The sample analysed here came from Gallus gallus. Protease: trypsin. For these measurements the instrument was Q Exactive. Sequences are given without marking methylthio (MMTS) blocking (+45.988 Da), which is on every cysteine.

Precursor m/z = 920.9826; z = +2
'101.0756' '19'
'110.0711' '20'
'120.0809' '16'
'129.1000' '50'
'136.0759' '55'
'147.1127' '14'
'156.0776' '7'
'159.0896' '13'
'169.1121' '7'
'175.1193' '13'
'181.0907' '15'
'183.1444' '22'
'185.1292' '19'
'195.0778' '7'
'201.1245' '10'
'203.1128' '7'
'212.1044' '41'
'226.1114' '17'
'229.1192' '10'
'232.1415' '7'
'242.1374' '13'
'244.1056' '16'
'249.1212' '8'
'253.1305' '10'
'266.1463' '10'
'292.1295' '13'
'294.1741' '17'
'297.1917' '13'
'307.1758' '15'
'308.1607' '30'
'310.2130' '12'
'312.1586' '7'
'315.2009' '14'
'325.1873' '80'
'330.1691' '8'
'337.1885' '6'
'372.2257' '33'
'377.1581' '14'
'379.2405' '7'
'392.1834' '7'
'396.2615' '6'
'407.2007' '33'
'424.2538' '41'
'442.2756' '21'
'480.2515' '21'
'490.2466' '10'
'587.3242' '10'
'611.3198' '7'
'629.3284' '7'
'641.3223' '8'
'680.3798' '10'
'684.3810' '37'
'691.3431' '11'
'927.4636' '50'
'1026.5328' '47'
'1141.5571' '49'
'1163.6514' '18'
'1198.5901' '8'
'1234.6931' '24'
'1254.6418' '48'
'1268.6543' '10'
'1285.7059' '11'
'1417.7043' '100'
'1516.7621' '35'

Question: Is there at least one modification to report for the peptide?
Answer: No, none to report.

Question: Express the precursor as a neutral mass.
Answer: With 1.00728 as the proton mass, (m/z − 1.00728) × 2 = 1839.951 Da.

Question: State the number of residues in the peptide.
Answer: Length: 17 residues.

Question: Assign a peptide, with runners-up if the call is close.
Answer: NPLVYLDVGADNQPLGR (prob. 0.99)

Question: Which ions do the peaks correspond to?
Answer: 1417.70: y13, 325.19: b3, 136.08: imm(Y), 927.46: y9, 1141.56: y11, 1254.64: y12, 1026.53: y10, 212.10: b2, 424.25: b4, 684.38: y6, 1516.76: y14, 308.16: b3-NH3, 442.28: y4, 307.18: b3-H2O, 175.12: y1, 297.19: a3, 310.21: int PLV, 201.12: int LD-CO, 229.12: int LD, 587.32: b5, 232.14: y2, 392.18: int YLD, 195.08: b2-NH3, 396.26: a4

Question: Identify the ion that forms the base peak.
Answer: m/z 1417.7043 is assigned as y13, that is, the last 13 residues (YLDVGADNQPLGR), charge 1+.

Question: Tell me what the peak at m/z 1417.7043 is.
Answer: mz=1417.7043; ion=y13; description=the last 13 residues (YLDVGADNQPLGR), charge 1+

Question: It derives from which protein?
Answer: Peptidyl-prolyl cis-trans isomerase (RCJMB04_1o7, Q5ZMJ0), residues 42 to 58 (not unique: other genes encoding it, 1).